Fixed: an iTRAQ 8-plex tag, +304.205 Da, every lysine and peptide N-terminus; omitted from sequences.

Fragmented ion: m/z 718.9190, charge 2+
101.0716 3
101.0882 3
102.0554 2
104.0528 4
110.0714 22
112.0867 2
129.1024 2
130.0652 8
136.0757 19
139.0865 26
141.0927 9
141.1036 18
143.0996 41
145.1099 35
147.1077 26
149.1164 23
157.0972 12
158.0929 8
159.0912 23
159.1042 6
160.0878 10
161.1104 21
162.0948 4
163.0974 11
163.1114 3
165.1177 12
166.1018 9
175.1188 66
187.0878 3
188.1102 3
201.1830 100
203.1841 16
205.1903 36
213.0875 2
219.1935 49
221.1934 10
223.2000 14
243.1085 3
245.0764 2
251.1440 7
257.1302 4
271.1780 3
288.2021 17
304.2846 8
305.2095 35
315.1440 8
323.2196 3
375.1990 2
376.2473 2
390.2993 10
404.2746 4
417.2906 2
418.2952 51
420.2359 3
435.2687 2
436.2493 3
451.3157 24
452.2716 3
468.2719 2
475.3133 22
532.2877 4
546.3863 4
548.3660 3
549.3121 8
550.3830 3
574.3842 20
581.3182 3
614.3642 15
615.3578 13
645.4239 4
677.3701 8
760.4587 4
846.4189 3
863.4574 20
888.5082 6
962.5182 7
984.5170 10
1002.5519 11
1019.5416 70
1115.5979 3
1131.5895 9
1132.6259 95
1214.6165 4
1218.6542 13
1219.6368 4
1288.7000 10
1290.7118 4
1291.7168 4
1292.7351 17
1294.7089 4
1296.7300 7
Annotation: 175.1188 -> y1 +R, 288.2021 -> y2 +I, 435.2687 -> y3 +F, 549.3121 -> y4 +N, 677.3701 -> y5 +Q, 863.4574 -> y6 +W, 962.5182 -> y7 +V, 1019.5416 -> y8 +G, 418.2952 -> b1 +L, 475.3133 -> b2 +G, 574.3842 -> b3 +V, 760.4587 -> b4 +W, 888.5082 -> b5 +Q, 1002.5519 -> b6 +N, 158.0929 -> y1-NH3, 271.1780 -> y2-NH3, 532.2877 -> y4-NH3, 846.4189 -> y6-NH3, 390.2993 -> a1, 546.3863 -> a3, 375.1990 -> internal-NFI, 101.0716 -> Q immonium, 112.0867 -> R-NH3 immonium, 159.0912 -> W immonium, 305.2095 -> whole tag
Best match: LGVWQNFIR [0.99]
Modified residues: only the fixed ones | Monoisotopic mass: 1435.8243 Da | Error: -0.6 ppm | Matched intensity: 32% | Protein match: Peroxiredoxin-like 2A (A0A3Q1GMI2) | Measured neutral mass: 1435.823 Da | Residues whose order the peaks leave open: none

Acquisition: Sample origin: Acanthochromis polyacanthus. Recorded for this sample: material: whole brain; time: juvenile, 5 weeks old; extract: protein, tryptic peptides, SCX fractionated; mixed channels: control and elevated CO2 (short-term, long-term, inter-generational) for sensitive and tolerant parental phenotypes. Proteolytic enzyme: trypsin. Recorded on Q Exactive HF.